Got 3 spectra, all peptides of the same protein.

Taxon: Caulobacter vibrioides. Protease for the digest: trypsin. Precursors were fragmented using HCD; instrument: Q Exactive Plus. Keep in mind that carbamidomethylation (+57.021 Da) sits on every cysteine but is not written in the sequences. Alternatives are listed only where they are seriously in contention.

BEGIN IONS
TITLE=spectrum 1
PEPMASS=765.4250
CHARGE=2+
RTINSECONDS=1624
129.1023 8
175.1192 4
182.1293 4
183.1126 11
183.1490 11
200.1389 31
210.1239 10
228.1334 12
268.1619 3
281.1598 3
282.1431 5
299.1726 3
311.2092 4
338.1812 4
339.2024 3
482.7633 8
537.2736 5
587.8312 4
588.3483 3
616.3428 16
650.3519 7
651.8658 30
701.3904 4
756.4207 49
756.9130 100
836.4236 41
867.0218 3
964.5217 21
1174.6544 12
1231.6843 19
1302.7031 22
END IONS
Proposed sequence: QVAGPIKGELAQYR (99%)
Fragment annotation: 756.9130 [parent-NH3++] | 756.4207 [parent-H2O++] | 836.4236 [y7+] | 200.1389 [a2+] | 651.8658 [y12++] | 1302.7031 [y12+] | 964.5217 [y8+] | 1231.6843 [y11+] | 616.3428 [y11++] | 228.1334 [b2+] | 1174.6544 [y10+] | 210.1239 [b2-H2O+] | 482.7633 [y8++] | 650.3519 [y5+] | 282.1431 [b3-NH3+] | 537.2736 [y4+] | 175.1192 [y1+] | 701.3904 [y13++] | 587.8312 [y10++] | 338.1812 [y2+] | 299.1726 [b3+] | 281.1598 [b3-H2O+] | 339.2024 [b7-NH3++]

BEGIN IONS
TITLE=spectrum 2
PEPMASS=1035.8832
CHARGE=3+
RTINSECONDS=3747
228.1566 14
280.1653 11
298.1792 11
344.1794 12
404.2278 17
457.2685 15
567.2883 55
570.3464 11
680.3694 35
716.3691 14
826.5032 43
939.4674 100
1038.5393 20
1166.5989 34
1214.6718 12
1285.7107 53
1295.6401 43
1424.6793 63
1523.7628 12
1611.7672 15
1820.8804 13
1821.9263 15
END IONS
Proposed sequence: LTELLKQPQYAPLSVEEQVCVIYAGTR (99%)
Fragment annotation: 939.4674 [y8+] | 1424.6793 [y12+] | 567.2883 [y5+] | 1285.7107 [b11+] | 826.5032 [b7+] | 1295.6401 [y11+] | 680.3694 [y6+] | 1166.5989 [y10+] | 1038.5393 [y9+] | 404.2278 [y4+] | 457.2685 [b4+] | 1523.7628 [y13+] | 1214.6718 [b10+] | 344.1794 [b3+] | 570.3464 [b5+]

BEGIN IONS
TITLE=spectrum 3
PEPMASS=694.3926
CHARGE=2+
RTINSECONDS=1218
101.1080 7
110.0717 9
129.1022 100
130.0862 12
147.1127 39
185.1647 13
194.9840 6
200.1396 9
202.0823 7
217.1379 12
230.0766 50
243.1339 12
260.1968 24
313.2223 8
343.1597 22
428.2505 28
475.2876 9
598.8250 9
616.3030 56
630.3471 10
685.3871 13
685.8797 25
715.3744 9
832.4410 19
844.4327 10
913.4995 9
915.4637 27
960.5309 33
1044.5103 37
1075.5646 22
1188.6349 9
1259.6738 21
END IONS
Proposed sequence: KALDKDLENTLK (99%)
Fragment annotation: 129.1022 [y1-H2O+] | 147.1127 [y1+] | 960.5309 [y8+] | 428.2505 [b4+] | 685.8797 [parent-NH3++] | 260.1968 [y2+] | 1075.5646 [y9+] | 1259.6738 [y11+] | 832.4410 [y7+] | 685.3871 [parent-H2O++] | 243.1339 [internal LE] | 130.0862 [y1-NH3+] | 630.3471 [y11++] | 200.1396 [b2+] | 475.2876 [y4+] | 913.4995 [b8+] | 313.2223 [b3+] | 101.1080 [a1+]

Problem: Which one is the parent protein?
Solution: ATP synthase subunit alpha (atpA, B8H5I2).

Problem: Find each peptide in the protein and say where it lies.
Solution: QVAGPIKGELAQYR (386-399), LTELLKQPQYAPLSVEEQVCVIYAGTR (425-451), KALDKDLENTLK (488-499).

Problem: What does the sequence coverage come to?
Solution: Sequence coverage: 53/510 residues, 10%.